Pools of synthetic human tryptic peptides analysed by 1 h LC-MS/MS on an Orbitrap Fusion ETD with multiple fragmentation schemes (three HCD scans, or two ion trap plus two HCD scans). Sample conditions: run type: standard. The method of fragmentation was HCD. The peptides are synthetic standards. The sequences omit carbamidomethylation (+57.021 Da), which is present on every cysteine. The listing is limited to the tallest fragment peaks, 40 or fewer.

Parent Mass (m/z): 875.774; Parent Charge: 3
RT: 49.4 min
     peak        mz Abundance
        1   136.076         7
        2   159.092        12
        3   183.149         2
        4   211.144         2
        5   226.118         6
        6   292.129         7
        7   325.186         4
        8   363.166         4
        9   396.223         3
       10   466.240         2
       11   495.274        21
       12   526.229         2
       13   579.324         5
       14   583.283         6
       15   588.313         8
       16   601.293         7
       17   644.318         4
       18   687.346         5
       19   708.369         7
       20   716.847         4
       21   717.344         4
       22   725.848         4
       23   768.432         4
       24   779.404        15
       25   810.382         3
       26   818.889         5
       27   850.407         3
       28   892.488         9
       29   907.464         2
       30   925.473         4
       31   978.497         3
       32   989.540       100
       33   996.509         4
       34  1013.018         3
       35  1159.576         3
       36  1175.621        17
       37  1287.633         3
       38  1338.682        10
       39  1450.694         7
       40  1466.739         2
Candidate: ENKTQPQVAYQYWPLAELQYR
Assignment confidence: 99%
Calculated monoisotopic mass: 2624.3023 Da; Intensity explained: 98%; Observed mass: 2624.300 Da
Explained peaks:
136.076  imm(Y)
159.092  imm(W)
183.149  int PL-CO
211.144  int PL
226.118  int QP
292.129  int YQ
325.186  int PQV
363.166  int AYQ
396.223  int PQVA
466.240  y3
495.274  y8 2+
526.229  int AYQY
579.324  y4
583.283  b5-H2O
588.313  y9 2+
601.293  b5
644.318  b11 2+
687.346  int PQVAYQ
708.369  y5
716.847  b12-H2O 2+
717.344  b12-NH3 2+
725.848  b12 2+
779.404  y6
810.382  b13-NH3 2+
818.889  b13 2+
892.488  y7
907.464  b8-H2O
925.473  b8
978.497  b9-H2O
989.540  y8
996.509  b9
1013.018  y16 2+
1159.576  b10
1175.621  y9
1287.633  b11
1338.682  y10
1450.694  b12
1466.739  y11